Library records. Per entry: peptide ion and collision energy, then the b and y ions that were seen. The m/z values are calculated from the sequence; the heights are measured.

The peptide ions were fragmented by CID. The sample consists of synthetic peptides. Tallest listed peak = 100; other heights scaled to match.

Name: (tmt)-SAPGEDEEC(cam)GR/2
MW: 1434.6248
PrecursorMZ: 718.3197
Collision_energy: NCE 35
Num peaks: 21
232.140 2 y2
317.202 28 b1
388.239 49 b2
392.171 28 y3
485.292 2 b3
521.214 26 y4
524.704 3 y9(2+)
542.314 4 b4
560.222 3 y10(2+)
650.256 96 y5
671.356 27 b5
765.283 22 y6
786.383 99 b6
894.326 3 y7
915.426 30 b7
951.347 8 y8
1044.468 42 b8
1048.400 100 y9
1119.437 22 y10
1204.499 7 b9
1261.520 10 b10

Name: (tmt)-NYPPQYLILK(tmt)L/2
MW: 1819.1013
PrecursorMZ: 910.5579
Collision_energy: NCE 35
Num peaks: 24
344.213 32 b1
489.360 17 y2
496.341 2 y6(2+)
507.276 60 b2
560.371 2 y7(2+)
602.444 21 y3
604.329 8 b3
608.897 2 y8(2+)
657.423 21 y9(2+)
701.382 1 b4
715.528 14 y4
738.955 5 y10(2+)
828.612 10 y5
829.441 12 b5
845.011 77 b10(2+)
991.675 9 y6
992.504 11 b6
1105.588 10 b7
1119.734 3 y7
1216.787 18 y8
1218.672 16 b8
1313.839 100 y9
1331.756 10 b9
1476.903 11 y10

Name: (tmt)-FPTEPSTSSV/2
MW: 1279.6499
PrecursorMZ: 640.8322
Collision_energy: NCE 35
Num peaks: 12
205.118 5 y2
292.150 4 y3
377.239 31 b1
393.198 4 y4
575.339 7 b3
577.283 89 y6
704.382 100 b4
706.325 7 y7
888.466 9 b6
904.426 40 y9
989.514 16 b7
1076.546 22 b8

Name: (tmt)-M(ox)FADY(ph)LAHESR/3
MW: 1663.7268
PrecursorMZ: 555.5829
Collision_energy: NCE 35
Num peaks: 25
175.119 6 y1
262.151 34 y2
264.630 22 y4(2+)
300.148 10 y5(2+)
356.690 10 y6(2+)
377.206 7 b1
391.194 26 y3
478.205 35 y7(2+)
524.274 15 b2
528.253 100 y4
535.719 18 y8(2+)
571.237 4 y9(2+)
595.311 13 b3
599.290 40 y5
637.778 10 b8(2+)
644.772 5 y10(2+)
702.299 41 b9(2+)
710.338 33 b4
712.374 10 y6
745.815 7 b10(2+)
953.368 22 b5
955.403 6 y7
1066.452 6 b6
1070.430 2 y8
1137.489 10 b7

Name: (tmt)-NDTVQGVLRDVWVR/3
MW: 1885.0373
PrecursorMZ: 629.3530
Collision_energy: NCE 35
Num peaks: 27
230.637 12 y3(2+)
274.187 4 y2
280.171 1 y4(2+)
344.213 5 b1
415.735 3 y6(2+)
459.240 29 b2
460.267 15 y3
472.277 5 y7(2+)
550.322 6 y9(2+)
559.335 46 y4
560.288 20 b3
606.849 20 b9(2+)
614.352 28 y10(2+)
659.356 14 b4
663.886 8 y11(2+)
664.362 100 b10(2+)
674.362 10 y5
714.410 60 y12(2+)
771.923 8 y13(2+)
787.415 12 b5
806.936 61 b12(2+)
830.463 3 y6
844.436 11 b6
856.470 72 b13(2+)
943.505 8 b7
1099.637 1 y9
1427.812 1 y12

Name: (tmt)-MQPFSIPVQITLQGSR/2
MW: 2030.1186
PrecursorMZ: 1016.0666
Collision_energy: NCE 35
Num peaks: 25
361.211 14 b1
447.231 2 y4
489.269 42 b2
560.315 2 y5
586.322 2 b3
661.363 7 y6
733.390 10 b4
774.447 5 y7
820.422 34 b5
902.505 6 y8
933.507 34 b6
1001.574 1 y9
1030.559 1 b7
1098.627 100 y10
1129.628 6 b8
1211.711 12 y11
1257.686 5 b9
1298.743 13 y12
1370.770 4 b10
1445.811 4 y13
1471.818 2 b11
1542.864 59 y14
1584.902 1 b12
1670.922 6 y15
1857.014 2 b15

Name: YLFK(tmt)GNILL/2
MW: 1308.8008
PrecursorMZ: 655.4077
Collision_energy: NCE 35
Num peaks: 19
245.186 5 y2
277.155 2 b2
358.270 2 y3
419.755 1 b5(2+)
424.223 2 b3
443.800 5 y6(2+)
472.313 2 y4
476.776 3 b6(2+)
517.334 16 y7(2+)
529.334 2 y5
533.318 48 b7(2+)
573.876 7 y8(2+)
589.860 100 b8(2+)
781.481 9 b4
838.502 2 b5
886.592 4 y6
952.545 4 b6
1033.661 3 y7
1065.629 13 b7